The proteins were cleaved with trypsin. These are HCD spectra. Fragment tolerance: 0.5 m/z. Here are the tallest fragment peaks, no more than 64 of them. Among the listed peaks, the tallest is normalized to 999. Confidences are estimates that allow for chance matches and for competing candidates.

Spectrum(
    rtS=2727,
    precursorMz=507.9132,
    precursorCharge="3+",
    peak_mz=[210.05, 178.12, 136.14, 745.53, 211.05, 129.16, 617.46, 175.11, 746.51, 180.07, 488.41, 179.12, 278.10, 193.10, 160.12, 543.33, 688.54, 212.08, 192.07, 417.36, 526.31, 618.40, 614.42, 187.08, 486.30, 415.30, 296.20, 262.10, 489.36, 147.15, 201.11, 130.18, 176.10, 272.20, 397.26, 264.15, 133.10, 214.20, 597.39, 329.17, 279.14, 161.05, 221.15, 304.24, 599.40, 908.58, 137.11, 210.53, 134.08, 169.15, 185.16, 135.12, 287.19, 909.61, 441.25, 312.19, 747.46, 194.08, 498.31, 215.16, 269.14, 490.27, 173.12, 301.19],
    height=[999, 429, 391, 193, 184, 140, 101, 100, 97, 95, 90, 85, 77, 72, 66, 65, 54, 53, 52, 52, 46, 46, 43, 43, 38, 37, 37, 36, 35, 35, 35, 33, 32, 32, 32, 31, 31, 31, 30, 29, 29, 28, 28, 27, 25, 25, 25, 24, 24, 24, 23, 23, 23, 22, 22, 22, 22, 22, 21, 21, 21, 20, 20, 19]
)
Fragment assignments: y1 +R = 175.11 | y2 +E = 304.24 | y3 +L = 417.36 | y4 +A = 488.41 | y5 +E = 617.46 | y6 +A = 688.54 | y7 +G = 745.53 | y8 +Y = 908.58 | b2 +(cam)-VG = 214.20 | b3 +S = 301.19 | b4 +N = 415.30 | b5 +A = 486.30 | b6 +G = 543.33 | b7 +A = 614.42 | y5-H2O = 599.40 | b4-H2O = 397.26 | b6-NH3 = 526.31 | a1 = 129.16 | imm. Y = 136.14 | y4 isotope = 489.36 | y5 isotope = 618.40 | y7 isotope = 746.51
Shortlist:
  (cam)-VGSNAGAYGAEALER (prob. 75%)